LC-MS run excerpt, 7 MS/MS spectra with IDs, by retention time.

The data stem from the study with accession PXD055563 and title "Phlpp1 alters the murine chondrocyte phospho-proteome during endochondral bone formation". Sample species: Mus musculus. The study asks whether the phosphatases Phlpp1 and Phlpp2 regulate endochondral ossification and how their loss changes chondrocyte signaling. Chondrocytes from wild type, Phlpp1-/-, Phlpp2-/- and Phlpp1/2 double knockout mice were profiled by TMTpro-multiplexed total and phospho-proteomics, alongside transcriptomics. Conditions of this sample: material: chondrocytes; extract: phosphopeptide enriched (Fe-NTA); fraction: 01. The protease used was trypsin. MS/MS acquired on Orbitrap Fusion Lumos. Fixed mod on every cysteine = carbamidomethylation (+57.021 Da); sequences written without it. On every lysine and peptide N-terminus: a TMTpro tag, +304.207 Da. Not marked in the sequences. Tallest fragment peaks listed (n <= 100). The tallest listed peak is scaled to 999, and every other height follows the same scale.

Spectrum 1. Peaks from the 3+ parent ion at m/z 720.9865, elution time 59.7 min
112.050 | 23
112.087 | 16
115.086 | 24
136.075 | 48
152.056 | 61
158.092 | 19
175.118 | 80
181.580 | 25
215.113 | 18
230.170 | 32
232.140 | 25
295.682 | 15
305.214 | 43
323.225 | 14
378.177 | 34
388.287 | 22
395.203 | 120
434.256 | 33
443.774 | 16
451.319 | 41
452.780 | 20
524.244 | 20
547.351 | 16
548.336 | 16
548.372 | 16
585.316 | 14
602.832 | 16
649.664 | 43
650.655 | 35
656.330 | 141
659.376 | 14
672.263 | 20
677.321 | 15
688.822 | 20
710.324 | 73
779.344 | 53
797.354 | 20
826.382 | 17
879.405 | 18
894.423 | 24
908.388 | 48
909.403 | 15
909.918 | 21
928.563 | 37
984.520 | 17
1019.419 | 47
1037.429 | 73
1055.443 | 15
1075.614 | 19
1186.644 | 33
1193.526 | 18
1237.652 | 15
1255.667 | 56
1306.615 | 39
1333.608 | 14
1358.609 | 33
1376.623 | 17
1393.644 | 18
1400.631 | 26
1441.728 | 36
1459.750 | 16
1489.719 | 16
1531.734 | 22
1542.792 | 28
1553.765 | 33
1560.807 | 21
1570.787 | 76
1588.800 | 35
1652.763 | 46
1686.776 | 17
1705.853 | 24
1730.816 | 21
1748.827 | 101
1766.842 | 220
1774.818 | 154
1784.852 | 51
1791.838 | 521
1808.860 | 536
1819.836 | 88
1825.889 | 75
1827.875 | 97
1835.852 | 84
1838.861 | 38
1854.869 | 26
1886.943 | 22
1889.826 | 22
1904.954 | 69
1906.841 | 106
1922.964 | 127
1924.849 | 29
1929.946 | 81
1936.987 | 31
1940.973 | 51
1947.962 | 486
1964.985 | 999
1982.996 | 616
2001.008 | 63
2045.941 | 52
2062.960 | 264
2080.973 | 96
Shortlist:
#1 ERS[Phospho]LREES[Phospho]WEYGR | strong, 90%
Calculated monoisotopic mass: 2159.9363 Da
Precursor neutral mass: 2159.938 Da
Peaks accounted for:
  112.087 Imm-R-NH3
  136.075 Imm-Y
  158.092 y1-NH3+
  175.118 y1+
  215.113 y2-NH3+
  232.140 y2+
  295.682 b2++
  305.214 intact tag
  378.177 y3-NH3+
  395.203 y3+
  434.256 b1+
  524.244 y4+
  659.376 b3-H3PO4+
  677.321 b8-H3PO4++
  710.324 y5+
  779.344 y6-H3PO4+
  908.388 y7-H3PO4+
  928.563 b5-H3PO4+
  1037.429 y8-H3PO4+
  1186.644 b7-H3PO4+
  1193.526 y9-H3PO4+
  1306.615 y10-H3PO4+

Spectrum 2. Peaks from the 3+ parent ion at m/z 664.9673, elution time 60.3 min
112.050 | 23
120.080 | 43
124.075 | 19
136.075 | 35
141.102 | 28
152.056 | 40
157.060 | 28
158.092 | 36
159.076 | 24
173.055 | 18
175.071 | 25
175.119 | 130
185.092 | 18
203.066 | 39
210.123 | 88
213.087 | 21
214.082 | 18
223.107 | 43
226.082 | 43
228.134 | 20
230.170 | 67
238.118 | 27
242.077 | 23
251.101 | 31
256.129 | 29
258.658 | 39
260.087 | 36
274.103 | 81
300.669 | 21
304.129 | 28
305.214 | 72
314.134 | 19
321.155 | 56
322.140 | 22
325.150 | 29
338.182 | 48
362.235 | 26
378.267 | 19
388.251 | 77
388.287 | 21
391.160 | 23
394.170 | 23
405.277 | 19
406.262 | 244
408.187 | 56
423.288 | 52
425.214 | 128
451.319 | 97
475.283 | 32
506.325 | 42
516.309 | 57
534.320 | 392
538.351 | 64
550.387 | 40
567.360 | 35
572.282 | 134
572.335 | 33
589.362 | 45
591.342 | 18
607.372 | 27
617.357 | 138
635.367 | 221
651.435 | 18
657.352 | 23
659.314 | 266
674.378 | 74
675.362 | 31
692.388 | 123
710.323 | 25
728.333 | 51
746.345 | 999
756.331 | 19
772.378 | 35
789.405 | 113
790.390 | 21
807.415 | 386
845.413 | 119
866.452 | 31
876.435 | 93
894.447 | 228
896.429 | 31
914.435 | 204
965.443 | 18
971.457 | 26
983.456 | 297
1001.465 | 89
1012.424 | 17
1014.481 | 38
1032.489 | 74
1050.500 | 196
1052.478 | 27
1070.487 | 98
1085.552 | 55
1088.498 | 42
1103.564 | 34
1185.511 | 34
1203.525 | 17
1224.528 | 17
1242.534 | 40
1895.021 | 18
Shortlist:
#1 TQTGDSSS[Phospho]VSSFSYR | strong, 95%
Calculated monoisotopic mass: 1991.8798 Da
Precursor neutral mass: 1991.880 Da
Peaks accounted for:
  120.080 Imm-F
  136.075 Imm-Y
  157.060 internal SS-H2O
  158.092 y1-NH3+
  159.076 internal TG
  173.055 internal GD
  175.071 internal SS
  175.119 y1+
  203.066 internal DS
  223.107 internal SY-CO
  242.077 internal GDS-H2O
  251.101 internal SY
  260.087 internal GDS
  274.103 internal TGD
  304.129 internal SSF-H2O
  305.214 intact tag
  321.155 y2-NH3+
  322.140 internal SSF
  338.182 y2+
  378.267 a1+
  406.262 b1+
  408.187 y3-NH3+
  425.214 y3+
  506.325 a2+
  516.309 b2-H2O+
  534.320 b2+
  572.282 y4+
  607.372 a3+
  617.357 b3-H2O+
  635.367 b3+
  659.314 y5+
  674.378 b4-H2O+
  675.362 b4-NH3+
  692.388 b4+
  728.333 y6-H2O+
  746.345 y6+
  789.405 b5-H2O+
  790.390 b5-NH3+
  807.415 b5+
  845.413 y7+
  866.452 a6+
  876.435 b6-H2O+
  894.447 b6+
  914.435 y8-H3PO4+
  1001.465 y9-H3PO4+
  1050.500 b8-H3PO4+
  1088.498 y10-H3PO4+
  1203.525 y11-H3PO4+

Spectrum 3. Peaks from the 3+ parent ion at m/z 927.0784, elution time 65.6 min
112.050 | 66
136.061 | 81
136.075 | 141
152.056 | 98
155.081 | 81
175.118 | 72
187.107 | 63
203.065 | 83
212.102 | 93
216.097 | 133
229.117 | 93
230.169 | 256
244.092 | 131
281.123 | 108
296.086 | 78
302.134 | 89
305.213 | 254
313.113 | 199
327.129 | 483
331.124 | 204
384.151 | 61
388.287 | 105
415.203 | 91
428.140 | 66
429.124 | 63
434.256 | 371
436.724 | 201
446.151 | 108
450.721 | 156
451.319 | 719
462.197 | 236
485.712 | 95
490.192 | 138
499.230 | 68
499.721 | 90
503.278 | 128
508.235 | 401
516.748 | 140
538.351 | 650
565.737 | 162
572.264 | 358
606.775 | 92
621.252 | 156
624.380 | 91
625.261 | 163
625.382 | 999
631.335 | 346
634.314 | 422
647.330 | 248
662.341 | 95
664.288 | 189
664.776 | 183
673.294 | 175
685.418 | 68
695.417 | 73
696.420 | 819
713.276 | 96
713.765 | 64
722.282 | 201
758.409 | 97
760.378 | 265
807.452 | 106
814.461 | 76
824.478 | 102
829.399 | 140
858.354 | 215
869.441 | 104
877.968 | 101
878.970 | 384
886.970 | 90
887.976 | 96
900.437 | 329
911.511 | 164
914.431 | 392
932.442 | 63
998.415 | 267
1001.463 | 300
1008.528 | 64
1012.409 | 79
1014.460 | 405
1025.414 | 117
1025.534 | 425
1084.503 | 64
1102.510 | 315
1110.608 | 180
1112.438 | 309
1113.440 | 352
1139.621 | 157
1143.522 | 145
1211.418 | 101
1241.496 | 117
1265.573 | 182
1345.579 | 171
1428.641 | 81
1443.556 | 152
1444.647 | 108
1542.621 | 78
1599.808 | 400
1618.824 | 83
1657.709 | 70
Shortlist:
#1 ES[Phospho]QES[Phospho]ADQSDVIDSQASSK | very strong, 99%
Calculated monoisotopic mass: 2778.2131 Da
Precursor neutral mass: 2778.213 Da
Peaks accounted for:
  302.134 internal SDV
  305.213 intact tag
  313.113 internal DQS-H2O
  331.124 internal DQS
  434.256 b1+
  446.151 internal DQSD
  451.319 y1+
  503.278 b2-H3PO4+
  538.351 y2+
  625.382 y3+
  631.335 b3-H3PO4+
  696.420 y4+
  760.378 b4-H3PO4+
  807.452 y5-NH3+
  824.478 y5+
  858.354 b4+
  911.511 y6+
  998.415 b6-H3PO4+
  1008.528 y7-H2O+
  1113.440 b7-H3PO4+
  1139.621 y8+
  1211.418 b7+
  1241.496 b8-H3PO4+
  1443.556 b10-H3PO4+
  1542.621 b11-H3PO4+

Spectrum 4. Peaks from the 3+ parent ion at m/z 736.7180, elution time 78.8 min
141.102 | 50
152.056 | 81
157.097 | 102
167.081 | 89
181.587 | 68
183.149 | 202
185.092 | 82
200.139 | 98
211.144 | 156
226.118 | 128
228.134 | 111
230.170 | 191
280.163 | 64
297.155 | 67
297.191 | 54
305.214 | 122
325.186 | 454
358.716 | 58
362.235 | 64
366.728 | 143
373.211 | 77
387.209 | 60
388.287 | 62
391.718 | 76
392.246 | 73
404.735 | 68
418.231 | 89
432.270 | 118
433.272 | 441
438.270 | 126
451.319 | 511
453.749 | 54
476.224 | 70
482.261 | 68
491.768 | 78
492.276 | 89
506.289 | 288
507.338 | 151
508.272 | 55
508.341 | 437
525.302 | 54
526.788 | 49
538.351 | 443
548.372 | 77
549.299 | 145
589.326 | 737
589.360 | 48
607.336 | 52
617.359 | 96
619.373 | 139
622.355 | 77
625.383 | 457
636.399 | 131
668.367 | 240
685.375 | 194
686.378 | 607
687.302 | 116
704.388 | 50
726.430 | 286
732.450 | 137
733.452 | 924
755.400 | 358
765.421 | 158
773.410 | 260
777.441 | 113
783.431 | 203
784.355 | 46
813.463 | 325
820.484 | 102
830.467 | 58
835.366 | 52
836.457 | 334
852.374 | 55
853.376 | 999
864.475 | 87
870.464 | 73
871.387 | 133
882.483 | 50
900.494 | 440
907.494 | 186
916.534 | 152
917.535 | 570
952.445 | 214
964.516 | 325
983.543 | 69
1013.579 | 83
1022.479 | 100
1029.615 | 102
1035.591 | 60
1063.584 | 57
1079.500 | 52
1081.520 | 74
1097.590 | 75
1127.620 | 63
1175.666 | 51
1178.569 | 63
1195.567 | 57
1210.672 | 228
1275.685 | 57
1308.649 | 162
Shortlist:
#1 SNT[Phospho]PSPLNLSSTSSK | strong, 95%
Calculated monoisotopic mass: 2207.1332 Da
Precursor neutral mass: 2207.132 Da
Peaks accounted for:
  305.214 intact tag
  325.186 internal PLN
  392.246 b1+
  438.270 internal PLNL
  451.319 y1+
  506.289 b2+
  525.302 internal PLNLS
  538.351 y2+
  589.326 b3-H3PO4+
  622.355 internal PSPLNL
  625.383 y3+
  686.378 b4-H3PO4+
  687.302 b3+
  704.388 y11-NH3++
  726.430 y4+
  773.410 b5-H3PO4+
  784.355 b4+
  813.463 y5+
  853.376 b5-H2O+
  870.464 b6-H3PO4+
  871.387 b5+
  882.483 y6-H2O+
  900.494 y6+
  983.543 b7-H3PO4+
  1013.579 y7+
  1081.520 b7+
  1097.590 b8-H3PO4+
  1127.620 y8+
  1195.567 b8+
  1210.672 b9-H3PO4+
  1308.649 b9+

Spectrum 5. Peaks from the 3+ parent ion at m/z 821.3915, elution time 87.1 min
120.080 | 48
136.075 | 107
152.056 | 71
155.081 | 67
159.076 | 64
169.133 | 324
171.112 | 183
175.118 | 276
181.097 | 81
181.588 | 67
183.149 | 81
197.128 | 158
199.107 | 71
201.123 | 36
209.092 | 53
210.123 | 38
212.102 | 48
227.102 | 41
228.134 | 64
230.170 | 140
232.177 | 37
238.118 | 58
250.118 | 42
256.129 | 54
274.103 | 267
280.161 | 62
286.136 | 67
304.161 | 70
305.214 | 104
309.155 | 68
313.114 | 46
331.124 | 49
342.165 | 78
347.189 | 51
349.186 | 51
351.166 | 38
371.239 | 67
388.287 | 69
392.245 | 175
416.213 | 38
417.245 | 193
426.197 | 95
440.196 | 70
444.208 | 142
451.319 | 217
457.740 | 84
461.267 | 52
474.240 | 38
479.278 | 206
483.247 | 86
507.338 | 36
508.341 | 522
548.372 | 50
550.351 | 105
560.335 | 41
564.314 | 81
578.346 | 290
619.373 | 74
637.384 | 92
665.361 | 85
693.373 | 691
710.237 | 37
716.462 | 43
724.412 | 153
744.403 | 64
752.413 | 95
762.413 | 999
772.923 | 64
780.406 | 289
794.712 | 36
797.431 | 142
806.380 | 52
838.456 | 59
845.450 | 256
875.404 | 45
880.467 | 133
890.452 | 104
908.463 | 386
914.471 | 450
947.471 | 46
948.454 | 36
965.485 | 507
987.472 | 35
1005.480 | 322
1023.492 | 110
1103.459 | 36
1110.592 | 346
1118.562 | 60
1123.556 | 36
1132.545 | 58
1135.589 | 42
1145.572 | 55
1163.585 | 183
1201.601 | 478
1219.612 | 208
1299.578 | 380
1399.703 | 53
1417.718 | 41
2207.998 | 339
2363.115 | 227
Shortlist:
#1 SSVDSQGPTPVCT[Phospho]PTFLER | very strong, 99%
Calculated monoisotopic mass: 2461.1521 Da
Precursor neutral mass: 2461.153 Da
Peaks accounted for:
  120.080 Imm-F
  155.081 internal GP
  169.133 internal PV-CO
  171.112 internal PT-CO
  175.118 y1+
  181.097 internal PT-H2O
  197.128 internal PV
  199.107 internal PT
  238.118 internal GPT-H2O
  256.129 internal GPT
  304.161 y2+
  305.214 intact tag
  313.114 internal DSQ-H2O
  331.124 internal DSQ
  392.245 b1+
  417.245 y3+
  461.267 b2-H2O+
  479.278 b2+
  550.351 a3+
  560.335 b3-H2O+
  564.314 y4+
  578.346 b3+
  665.361 y5+
  693.373 b4+
  744.403 y6-H2O+
  752.413 a5+
  762.413 y6+
  780.406 b5+
  845.450 y7-H3PO4+
  880.467 a6+
  890.452 b6-H2O+
  908.463 b6+
  947.471 b7-H2O+
  948.454 b7-NH3+
  965.485 b7+
  1005.480 y8-H3PO4+
  1103.459 y8+
  1135.589 a9+
  1145.572 b9-H2O+
  1163.585 b9+
  1201.601 y10-H3PO4+
  1299.578 y10+
  1399.703 y12-H3PO4+

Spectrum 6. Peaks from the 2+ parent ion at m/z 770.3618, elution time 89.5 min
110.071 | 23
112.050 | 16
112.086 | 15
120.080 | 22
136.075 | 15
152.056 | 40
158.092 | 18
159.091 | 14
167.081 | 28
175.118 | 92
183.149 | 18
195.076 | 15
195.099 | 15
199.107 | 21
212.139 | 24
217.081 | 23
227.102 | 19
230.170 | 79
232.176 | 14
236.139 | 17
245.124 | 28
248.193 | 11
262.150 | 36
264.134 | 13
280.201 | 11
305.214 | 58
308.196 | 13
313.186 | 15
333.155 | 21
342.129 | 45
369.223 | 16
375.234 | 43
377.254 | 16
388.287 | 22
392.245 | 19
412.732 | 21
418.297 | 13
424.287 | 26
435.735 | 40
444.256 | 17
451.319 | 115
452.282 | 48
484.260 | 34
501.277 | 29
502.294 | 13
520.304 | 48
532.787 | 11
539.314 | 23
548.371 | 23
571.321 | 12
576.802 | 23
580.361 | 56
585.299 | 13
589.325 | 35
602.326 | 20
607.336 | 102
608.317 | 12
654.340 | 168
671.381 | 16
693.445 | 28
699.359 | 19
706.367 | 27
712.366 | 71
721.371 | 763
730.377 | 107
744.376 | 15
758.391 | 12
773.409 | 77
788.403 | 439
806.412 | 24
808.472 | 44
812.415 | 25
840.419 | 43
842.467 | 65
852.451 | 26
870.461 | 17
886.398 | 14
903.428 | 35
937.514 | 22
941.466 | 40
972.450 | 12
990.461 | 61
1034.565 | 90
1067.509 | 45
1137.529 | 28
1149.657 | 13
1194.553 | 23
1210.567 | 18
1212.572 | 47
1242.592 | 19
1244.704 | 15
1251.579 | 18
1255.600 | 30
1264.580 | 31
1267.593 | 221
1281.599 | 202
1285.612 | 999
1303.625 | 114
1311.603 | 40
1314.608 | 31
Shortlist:
#1 FSDWTGS[Phospho]LSR | very strong, 99%
Calculated monoisotopic mass: 1538.7091 Da
Precursor neutral mass: 1538.709 Da
Peaks accounted for:
  112.086 Imm-R-NH3
  120.080 Imm-F
  158.092 y1-NH3+
  159.091 Imm-W
  175.118 y1+
  245.124 y2-NH3+
  262.150 y2+
  305.214 intact tag
  375.234 y3+
  424.287 a1+
  444.256 y4-H3PO4+
  452.282 b1+
  501.277 y5-H3PO4+
  539.314 b2+
  602.326 y6-H3PO4+
  654.340 b3+
  721.371 precursor-H3PO4++
  788.403 y7-H3PO4+
  840.419 b4+
  903.428 y8-H3PO4+
  941.466 b5+
  990.461 y9-H3PO4+
  1067.509 b7-H3PO4+

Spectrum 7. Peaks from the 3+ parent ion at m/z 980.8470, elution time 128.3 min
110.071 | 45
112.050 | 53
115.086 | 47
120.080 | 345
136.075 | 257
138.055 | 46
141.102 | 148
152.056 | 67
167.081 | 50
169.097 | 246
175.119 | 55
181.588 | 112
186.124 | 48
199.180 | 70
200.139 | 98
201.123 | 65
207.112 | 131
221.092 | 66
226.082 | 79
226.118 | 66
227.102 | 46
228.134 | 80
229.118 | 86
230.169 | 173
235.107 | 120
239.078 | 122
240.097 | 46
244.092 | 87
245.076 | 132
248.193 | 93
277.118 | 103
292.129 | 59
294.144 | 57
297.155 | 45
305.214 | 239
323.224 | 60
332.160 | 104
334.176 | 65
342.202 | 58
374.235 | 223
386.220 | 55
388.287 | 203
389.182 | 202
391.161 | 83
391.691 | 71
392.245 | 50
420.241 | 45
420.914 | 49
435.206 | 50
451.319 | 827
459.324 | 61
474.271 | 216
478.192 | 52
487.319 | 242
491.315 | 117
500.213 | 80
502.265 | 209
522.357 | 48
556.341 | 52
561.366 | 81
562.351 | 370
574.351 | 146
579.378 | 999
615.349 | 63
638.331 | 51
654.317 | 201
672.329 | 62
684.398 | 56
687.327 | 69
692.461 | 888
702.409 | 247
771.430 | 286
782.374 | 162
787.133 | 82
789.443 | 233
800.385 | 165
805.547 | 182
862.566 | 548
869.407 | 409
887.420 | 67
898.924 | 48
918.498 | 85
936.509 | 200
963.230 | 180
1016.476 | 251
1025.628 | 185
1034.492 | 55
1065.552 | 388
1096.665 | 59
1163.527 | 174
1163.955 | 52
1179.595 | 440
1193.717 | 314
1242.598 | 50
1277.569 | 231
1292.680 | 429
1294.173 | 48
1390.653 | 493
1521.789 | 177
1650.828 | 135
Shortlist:
#1 S[Phospho]LSQSFENLLDEPAYGLIQK | strong, 90%
#2 SLS[Phospho]QSFENLLDEPAYGLIQK | very weak, 10%
Calculated monoisotopic mass: 2939.5179 Da
Precursor neutral mass: 2939.519 Da
Peaks accounted for for the leading candidate:
  120.080 Imm-F
  136.075 Imm-Y
  141.102 internal PA-CO
  169.097 internal PA
  200.139 internal NL-CO
  201.123 internal LS
  207.112 internal SF-CO
  221.092 internal YG
  226.082 internal EN-H2O
  227.102 internal EP
  228.134 internal NL
  229.118 internal LD
  235.107 internal SF
  244.092 internal EN
  245.076 internal DE
  277.118 internal FE
  292.129 internal AYG
  305.214 intact tag
  332.160 internal PAY
  334.176 internal YGL
  342.202 internal LLD
  389.182 internal PAYG
  391.161 internal FEN
  451.319 y1+
  478.192 internal SFEN
  487.319 b2-H3PO4+
  502.265 internal PAYGL
  561.366 y2-H2O+
  562.351 y2-NH3+
  574.351 b3-H3PO4+
  579.378 y2+
  615.349 internal PAYGLI
  654.317 b3-H2O+
  672.329 b3+
  692.461 y3+
  702.409 b4-H3PO4+
  782.374 b4-H2O+
  789.443 b5-H3PO4+
  800.385 b4+
  805.547 y4+
  862.566 y5+
  869.407 b5-H2O+
  887.420 b5+
  936.509 b6-H3PO4+
  1016.476 b6-H2O+
  1025.628 y6+
  1034.492 b6+
  1065.552 b7-H3PO4+
  1096.665 y7+
  1163.527 b7+
  1179.595 b8-H3PO4+
  1193.717 y8+
  1277.569 b8+
  1292.680 b9-H3PO4+
  1390.653 b9+